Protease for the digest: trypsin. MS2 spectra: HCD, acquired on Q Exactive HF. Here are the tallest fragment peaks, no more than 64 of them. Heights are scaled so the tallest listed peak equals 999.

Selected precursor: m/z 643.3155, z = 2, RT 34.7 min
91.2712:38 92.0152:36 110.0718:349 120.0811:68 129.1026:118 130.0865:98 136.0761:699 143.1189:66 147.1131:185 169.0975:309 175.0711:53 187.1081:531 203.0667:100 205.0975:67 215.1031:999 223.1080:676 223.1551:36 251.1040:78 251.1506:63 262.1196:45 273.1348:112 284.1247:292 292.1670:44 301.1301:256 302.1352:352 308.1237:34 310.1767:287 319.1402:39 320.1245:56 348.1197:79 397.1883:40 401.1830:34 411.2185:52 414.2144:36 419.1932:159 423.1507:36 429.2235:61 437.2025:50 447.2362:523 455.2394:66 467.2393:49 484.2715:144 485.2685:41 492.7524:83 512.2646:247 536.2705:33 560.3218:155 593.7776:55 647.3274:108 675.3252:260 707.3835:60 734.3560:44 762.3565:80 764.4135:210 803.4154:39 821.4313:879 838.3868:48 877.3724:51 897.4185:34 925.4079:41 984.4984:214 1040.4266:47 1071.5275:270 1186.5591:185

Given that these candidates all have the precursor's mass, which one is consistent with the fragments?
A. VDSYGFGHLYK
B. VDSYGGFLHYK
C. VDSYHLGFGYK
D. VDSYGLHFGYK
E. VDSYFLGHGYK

Option B: VDSYGGFLHYK. Compare the matched b and y ions: 14 for A, 16 for B, 12 for C, 13 for D and 12 for E.

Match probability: 0.99
Assigned peaks:
- Imm-H, 110.0718
- Imm-F, 120.0811
- y1-H2O+, 129.1026
- y1-NH3+, 130.0865
- Imm-Y, 136.0761
- y1+, 147.1131
- DS-CO internal, 175.0711
- a2+, 187.1081
- DS internal, 203.0667
- GF internal, 205.0975
- b2+, 215.1031
- SY-CO internal, 223.1080
- LH-CO internal, 223.1551
- SY internal, 251.1040
- LH internal, 251.1506
- GGF internal, 262.1196
- HY-CO internal, 273.1348
- b3-H2O+, 284.1247
- y2-H2O+, 292.1670
- HY internal, 301.1301
- b3+, 302.1352
- SYG internal, 308.1237
- y2+, 310.1767
- y7++, 411.2185
- LHY internal, 414.2144
- DSYG internal, 423.1507
- y3-H2O+, 429.2235
- y3+, 447.2362
- GFLH internal, 455.2394
- y8++, 492.7524
- y9++, 536.2705
- y4+, 560.3218
- y10++, 593.7776
- y5+, 707.3835
- y6+, 764.4135
- y7+, 821.4313
- y8+, 984.4984
- y9+, 1071.5275
- y10+, 1186.5591